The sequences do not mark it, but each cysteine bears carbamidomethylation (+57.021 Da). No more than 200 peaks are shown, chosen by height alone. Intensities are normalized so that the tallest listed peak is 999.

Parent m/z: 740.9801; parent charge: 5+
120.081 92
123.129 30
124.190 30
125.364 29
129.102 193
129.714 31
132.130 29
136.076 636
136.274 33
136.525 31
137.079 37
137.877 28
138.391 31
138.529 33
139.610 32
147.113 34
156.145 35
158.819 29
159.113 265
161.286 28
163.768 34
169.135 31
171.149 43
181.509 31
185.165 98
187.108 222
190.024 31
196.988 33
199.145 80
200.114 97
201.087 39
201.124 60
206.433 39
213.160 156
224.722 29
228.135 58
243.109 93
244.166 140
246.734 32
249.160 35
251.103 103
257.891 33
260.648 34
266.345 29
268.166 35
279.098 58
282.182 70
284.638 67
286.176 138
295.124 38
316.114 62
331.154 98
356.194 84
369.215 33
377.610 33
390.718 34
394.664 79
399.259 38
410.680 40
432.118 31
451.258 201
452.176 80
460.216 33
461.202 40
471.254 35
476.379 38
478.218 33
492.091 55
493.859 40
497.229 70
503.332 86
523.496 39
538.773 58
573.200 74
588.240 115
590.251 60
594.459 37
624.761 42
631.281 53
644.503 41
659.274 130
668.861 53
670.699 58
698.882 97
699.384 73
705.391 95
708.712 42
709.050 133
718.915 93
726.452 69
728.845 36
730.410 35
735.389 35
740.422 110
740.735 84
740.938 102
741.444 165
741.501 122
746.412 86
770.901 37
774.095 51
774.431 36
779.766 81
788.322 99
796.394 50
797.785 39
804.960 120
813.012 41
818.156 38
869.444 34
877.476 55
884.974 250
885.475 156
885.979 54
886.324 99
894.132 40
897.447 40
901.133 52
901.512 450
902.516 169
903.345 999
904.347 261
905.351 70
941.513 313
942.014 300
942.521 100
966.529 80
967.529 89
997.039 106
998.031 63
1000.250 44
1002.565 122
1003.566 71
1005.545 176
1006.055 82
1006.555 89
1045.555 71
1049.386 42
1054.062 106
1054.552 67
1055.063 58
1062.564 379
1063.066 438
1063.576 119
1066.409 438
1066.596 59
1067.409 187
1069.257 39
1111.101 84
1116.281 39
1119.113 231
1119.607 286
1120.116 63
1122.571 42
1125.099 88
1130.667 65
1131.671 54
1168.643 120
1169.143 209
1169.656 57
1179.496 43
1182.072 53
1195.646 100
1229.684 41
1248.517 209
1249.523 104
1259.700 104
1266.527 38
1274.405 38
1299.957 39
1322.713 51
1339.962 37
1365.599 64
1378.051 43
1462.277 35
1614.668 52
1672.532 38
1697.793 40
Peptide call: (+43.01)-RMPCAEDYLSVVLNQLCVLHEKTPVSDRVTK
Estimated probability: 99%
Alternative assignments: none found
Mods: carbamylation on the N-terminus
Elemental formula: C158H262N46O50S3
Monoisotopic mass: 3699.8535 Da
Mass error: +2.9 ppm
Share of listed intensity explained: 70%
Backbone bonds with an ion: 24 of 30
Protein match: Albumin (ALB, P02768)
Residues: 469-499
Protein's organism: Homo sapiens
Residues the ladder does not order: P3-C4, V18-L19, P24-V25, S26-D27, R28-T30
Annotation: b(7) = 903.345 | immonium Y = 136.076 | y(8) = 901.512 | b(8) = 1066.409 | y(18)++ isotope = 1063.066 | y(18)++ = 1062.564 | y(16)++ = 941.513 | y(16)++ isotope = 942.014 | y(19)++ isotope = 1119.607 | internal SV-CO = 159.113 | b(7) isotope = 904.347 | y(15)++ = 884.974 | y(19)++ = 1119.113 | internal SV = 187.108 | y(20)++ isotope = 1169.143 | b(10)-H2O = 1248.517 | y(8)++ = 451.258 | y(1)-H2O = 129.102 | b(8) isotope = 1067.409 | y(17)++ = 1005.545 | y(8) isotope = 902.516 | internal VL = 213.160 | y(15)++ isotope = 885.475 | internal SVV = 286.176 | b(5) = 659.274 | y(9) = 1002.565 | y(14)++ = 804.960 | y(20)++ = 1168.643 | y(18)++ 2nd isotope = 1063.576 | b(4) = 588.240 | y(18)-NH3++ = 1054.062 | y(17)-NH3++ = 997.039 | y(11) = 1259.700 | b(10)-H2O isotope = 1249.523 | internal DY-CO = 251.103 | y(16)++ 2nd isotope = 942.521 | b(6) = 788.322 | b(7)-NH3 = 886.324 | b(2) = 331.154 | internal VL-CO = 185.165 | y(12)++ = 698.882 | b(1) = 200.114 | y(6) = 705.391 | internal NQ = 243.109 | y(17)++ 2nd isotope = 1006.555 | y(4) = 503.332 | y(19)+++ = 746.412 | internal LNQ = 356.194 | y(17)++ isotope = 1006.055 | b(7)++ = 452.176 | internal VV = 199.145 | b(6)++ = 394.664 | internal PCAED = 573.200 | y(12)++ isotope = 699.384 | y(9) isotope = 1003.566 | b(7) 2nd isotope = 905.351 | y(10) = 1130.667 | b(11) = 1365.599 | y(19)++ 2nd isotope = 1120.116 | internal AED = 316.114 | b(9)++ = 590.251 | internal LS = 201.124 | internal LN = 228.135 | y(17)+++ = 670.699 | internal DY = 279.098 | y(15)++ 2nd isotope = 885.979 | y(10) isotope = 1131.671 | a(5) = 631.281 | b(9) = 1179.496 | internal VV-CO = 171.149 | b(8)-NH3 = 1049.386 | y(18)+++ = 708.712 | b(10)-H2O++ = 624.761 | internal AE = 201.087 | b(10) = 1266.527 | internal LSVV = 399.259 | immonium Y isotope = 137.079 | internal SVV-H2O = 268.166 | y(1) = 147.113

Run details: The sample was obtained from Homo sapiens. The sample: clinical group: histologically normal; time: fetal; material: ovary; extract: basic reversed-phase peptide fractionation; method: basic reversed-phase fractionation, LTQ Orbitrap Elite; fraction: 03. Digestion of the proteins employed trypsin. Ions fragmented via HCD.